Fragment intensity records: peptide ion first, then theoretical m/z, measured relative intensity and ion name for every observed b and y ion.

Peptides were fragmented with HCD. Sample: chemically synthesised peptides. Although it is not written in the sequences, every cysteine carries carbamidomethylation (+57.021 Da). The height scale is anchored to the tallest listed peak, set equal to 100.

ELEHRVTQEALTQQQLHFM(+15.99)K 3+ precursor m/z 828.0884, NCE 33
147.113 6 [y1]
243.134 4 [b2]
294.148 18 [y2]
372.177 3 [b3]
441.217 20 [y3]
497.259 13 [b8^2+]
561.781 71 [b9^2+]
578.276 23 [y4]
588.795 39 [y9^2+]
597.299 100 [b10^2+]
645.337 10 [y10^2+]
653.841 28 [b11^2+]
665.337 12 [b5]
691.360 14 [y5]
704.365 16 [b12^2+]
764.405 6 [b6]
768.394 6 [b13^2+]
819.418 27 [y6]
832.424 16 [b14^2+]
865.453 4 [b7]
896.453 13 [b15^2+]
947.477 17 [y7]
993.511 5 [b8]
1021.524 9 [b17^2+]
1075.535 11 [y8]
1122.554 12 [b9]
1176.583 28 [y9]
1193.591 19 [b10]
1289.667 10 [y10]
1306.675 21 [b11]

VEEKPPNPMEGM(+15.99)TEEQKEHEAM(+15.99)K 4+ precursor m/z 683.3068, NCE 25
147.113 2 [y1]
229.118 34 [b2]
358.161 3 [b3]
446.232 10 [b8^2+]
646.274 55 [y16^3+]
748.991 26 [y19^3+]
790.340 3 [y13^2+]
791.689 15 [y20^3+]
794.404 28 [b7]
834.703 100 [y21^3+]
854.861 10 [y14^2+]
877.717 48 [y22^3+]
968.908 12 [y16^2+]
1122.982 15 [y19^2+]

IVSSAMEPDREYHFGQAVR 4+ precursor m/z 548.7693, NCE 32
175.119 16 [y1]
213.160 32 [b2]
345.224 2 [y3]
407.720 17 [y7^2+]
489.251 8 [y8^2+]
492.244 5 [y12^3+]
530.305 31 [y5]
535.259 3 [y13^3+]
578.939 7 [y14^3+]
602.618 19 [y15^3+]
631.628 23 [y16^3+]
631.823 22 [y10^2+]
640.297 2 [b17^3+]
660.639 61 [y17^3+]
677.373 39 [y6]
689.337 5 [y11^2+]
693.662 9 [y18^3+]
718.344 4 [b7]
737.863 100 [y12^2+]
802.384 42 [y13^2+]
814.432 10 [y7]
867.904 50 [y14^2+]
903.423 40 [y15^2+]
946.939 21 [y16^2+]
990.455 14 [y17^2+]

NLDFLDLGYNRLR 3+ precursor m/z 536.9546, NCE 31
175.119 7 [y1]
228.134 10 [b2]
288.203 1 [y2]
343.161 3 [b3]
389.720 2 [y6^2+]
446.262 33 [y7^2+]
503.775 14 [y8^2+]
560.317 15 [y9^2+]
603.314 1 [b5]
633.851 39 [y10^2+]
661.330 1 [b11^2+]
691.365 100 [y11^2+]
747.907 8 [y12^2+]
778.432 1 [y6]
891.516 1 [y7]
1006.543 1 [y8]